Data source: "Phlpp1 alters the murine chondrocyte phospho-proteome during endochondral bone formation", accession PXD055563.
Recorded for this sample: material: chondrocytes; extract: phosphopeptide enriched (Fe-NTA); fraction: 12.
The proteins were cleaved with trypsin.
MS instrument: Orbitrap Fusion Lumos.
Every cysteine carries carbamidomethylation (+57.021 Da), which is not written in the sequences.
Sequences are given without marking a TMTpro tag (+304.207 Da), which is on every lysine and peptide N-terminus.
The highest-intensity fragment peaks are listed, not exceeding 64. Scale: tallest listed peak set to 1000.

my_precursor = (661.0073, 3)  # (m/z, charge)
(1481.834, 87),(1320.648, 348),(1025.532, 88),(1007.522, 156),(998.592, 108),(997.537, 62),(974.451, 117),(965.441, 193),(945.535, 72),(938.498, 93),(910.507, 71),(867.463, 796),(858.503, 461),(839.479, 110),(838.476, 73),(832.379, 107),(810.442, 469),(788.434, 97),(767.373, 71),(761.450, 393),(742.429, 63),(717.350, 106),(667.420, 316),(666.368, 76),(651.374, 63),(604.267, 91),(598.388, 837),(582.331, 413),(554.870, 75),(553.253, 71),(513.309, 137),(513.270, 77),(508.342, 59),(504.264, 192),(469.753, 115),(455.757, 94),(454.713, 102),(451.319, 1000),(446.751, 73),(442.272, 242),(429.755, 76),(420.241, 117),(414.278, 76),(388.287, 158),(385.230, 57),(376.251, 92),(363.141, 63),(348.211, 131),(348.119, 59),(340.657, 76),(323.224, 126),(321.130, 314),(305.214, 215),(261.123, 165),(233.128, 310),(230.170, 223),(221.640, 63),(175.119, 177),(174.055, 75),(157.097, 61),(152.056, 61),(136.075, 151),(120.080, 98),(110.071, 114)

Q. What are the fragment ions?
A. Imm-H = 110.071; Imm-F = 120.080; Imm-Y = 136.075; b1++ = 221.640; internal PY-CO = 233.128; internal PY = 261.123; cleaved tag = 305.214; b3++ = 340.657; b4-H3PO4++ = 348.211; a1 = 414.278; y4++ = 429.755; b1 = 442.272; y1 = 451.319; b5++ = 454.713; b7-H3PO4++ = 469.753; b8-H3PO4++ = 513.270; b2 = 513.309; b8-H2O++ = 553.253; b3-H3PO4 = 582.331; y2 = 598.388; y3 = 761.450; b5-H3PO4 = 810.442; y4 = 858.503; b6-H3PO4 = 867.463; b7-H3PO4 = 938.498; y5 = 945.535; b6 = 965.441; b8-H3PO4 = 1025.532

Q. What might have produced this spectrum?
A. {"HAS(+79.97)LDGASPYFK": "99%"}

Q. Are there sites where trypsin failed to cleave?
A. Missed sites: 0.

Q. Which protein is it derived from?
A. Voltage-dependent calcium channel beta subunit-associated regulatory protein (Cbarp, Q66L44), residues 288 to 299.

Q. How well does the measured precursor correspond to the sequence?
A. m/z calculated: 661.0074. Resulting error: -0.1 ppm.